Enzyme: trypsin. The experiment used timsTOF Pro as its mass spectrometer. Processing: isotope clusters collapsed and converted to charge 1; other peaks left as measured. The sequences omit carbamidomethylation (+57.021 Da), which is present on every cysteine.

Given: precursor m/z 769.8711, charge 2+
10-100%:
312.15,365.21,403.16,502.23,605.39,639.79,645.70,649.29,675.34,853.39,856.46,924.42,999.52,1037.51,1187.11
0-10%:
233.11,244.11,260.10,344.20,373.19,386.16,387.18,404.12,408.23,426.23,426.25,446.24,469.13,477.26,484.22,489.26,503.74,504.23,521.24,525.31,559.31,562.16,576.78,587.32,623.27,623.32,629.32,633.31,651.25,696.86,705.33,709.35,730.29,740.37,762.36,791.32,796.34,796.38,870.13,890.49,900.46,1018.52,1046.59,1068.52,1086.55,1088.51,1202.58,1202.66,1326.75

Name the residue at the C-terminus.
Lysine, K.

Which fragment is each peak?
y4 = 489.26, y5 = 649.29, y7 = 853.39, y8 = 924.42, y9 = 1037.51, y12++ = 705.33, b3 = 403.16, b4 = 502.23, y11-H2O++ = 639.79, b4-H2O = 484.22, int. ICV = 373.19

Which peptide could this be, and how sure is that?
EICVLAGFCNEVK (0.99)

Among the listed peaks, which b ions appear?
b3 and b4.

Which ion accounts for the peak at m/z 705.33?
m/z 705.33 is assigned as y12++, that is, the last 12 residues (ICVLAGFCNEVK), charge 2+.

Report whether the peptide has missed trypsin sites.
No missed cleavages.

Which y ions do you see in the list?
y4, y5, y7, y8, y9 and y12.